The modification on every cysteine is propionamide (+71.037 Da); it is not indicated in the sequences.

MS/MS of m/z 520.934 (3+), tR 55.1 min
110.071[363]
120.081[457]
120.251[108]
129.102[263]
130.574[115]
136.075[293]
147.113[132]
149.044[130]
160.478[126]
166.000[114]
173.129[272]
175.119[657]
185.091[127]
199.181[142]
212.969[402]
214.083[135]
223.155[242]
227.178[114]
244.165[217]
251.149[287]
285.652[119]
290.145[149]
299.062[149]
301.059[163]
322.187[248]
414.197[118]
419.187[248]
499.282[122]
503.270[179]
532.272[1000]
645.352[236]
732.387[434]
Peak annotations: 532.272 y4, 175.119 y1, 732.387 y6, 419.187 y3, 645.352 y5, 290.145 y2, 414.197 b5
ID: LGDAGISGSASILEDR (probable)
Elemental formula: C64H109N19O26 | Cleavages seen: 7 of 15 | Order not shown by the fragments: L1-G5, I6-A10

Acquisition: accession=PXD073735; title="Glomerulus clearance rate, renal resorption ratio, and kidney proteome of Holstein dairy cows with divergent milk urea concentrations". Source species: Bos taurus. Sample details: strain: German Holstein; material: kidney cortex and medulla; medium: total mixed ration, 15% crude protein. Digestion: trypsin. Analysis was carried out on Q Exactive HF.